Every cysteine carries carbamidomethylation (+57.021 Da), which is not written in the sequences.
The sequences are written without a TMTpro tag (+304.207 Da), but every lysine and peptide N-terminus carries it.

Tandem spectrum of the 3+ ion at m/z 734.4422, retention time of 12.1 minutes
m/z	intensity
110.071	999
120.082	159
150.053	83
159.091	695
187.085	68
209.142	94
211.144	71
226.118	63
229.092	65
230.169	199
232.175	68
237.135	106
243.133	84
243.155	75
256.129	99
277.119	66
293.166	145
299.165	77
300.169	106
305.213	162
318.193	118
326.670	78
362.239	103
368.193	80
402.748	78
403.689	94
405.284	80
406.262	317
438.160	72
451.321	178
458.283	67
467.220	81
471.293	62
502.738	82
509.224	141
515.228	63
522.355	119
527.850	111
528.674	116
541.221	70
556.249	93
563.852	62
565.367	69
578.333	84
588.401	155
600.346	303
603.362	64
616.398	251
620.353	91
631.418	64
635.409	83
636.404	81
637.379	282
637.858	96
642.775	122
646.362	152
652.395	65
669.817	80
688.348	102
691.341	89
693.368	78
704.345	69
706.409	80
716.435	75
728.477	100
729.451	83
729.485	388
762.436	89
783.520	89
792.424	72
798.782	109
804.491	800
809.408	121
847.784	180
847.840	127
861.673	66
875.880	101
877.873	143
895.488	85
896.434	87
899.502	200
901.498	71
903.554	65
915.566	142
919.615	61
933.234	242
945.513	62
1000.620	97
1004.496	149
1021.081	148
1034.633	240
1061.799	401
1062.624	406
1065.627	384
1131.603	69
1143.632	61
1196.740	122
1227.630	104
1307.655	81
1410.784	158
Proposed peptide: TPIIWFHVVPAANK
Confidence in the match: very high, 99%
Monoisotopic mass: 2200.3018 Da
Backbone bonds with an ion: 11 of 13
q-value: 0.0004
Taxon: Homo sapiens
Order taken from the database: P2-I3, P10-A11
Matched peaks: y1 +K = 451.321, y2 +N = 565.367, y3 +A = 636.404, y5 +PA = 804.491, y5++ = 402.748, y6 +V = 903.554, b1 +T = 406.262, b3 +PI = 616.398, b4 +I = 729.485, b5 +W = 915.566, b6 +F = 1062.624, b7++ +H = 600.346, a3 = 588.401, a6 = 1034.633, H immonium = 110.071, F immonium = 120.082, W immonium = 159.091, intact tag = 305.213

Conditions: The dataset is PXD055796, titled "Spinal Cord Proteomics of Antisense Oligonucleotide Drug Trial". The sample under study is from Homo sapiens. Sample details: run type: fraction series; material: spinal cord tissue; extract: high-pH reversed-phase peptide fraction; fraction: 57. The peptides result from digestion with trypsin. Run on Orbitrap Astral, fragmented with HCD.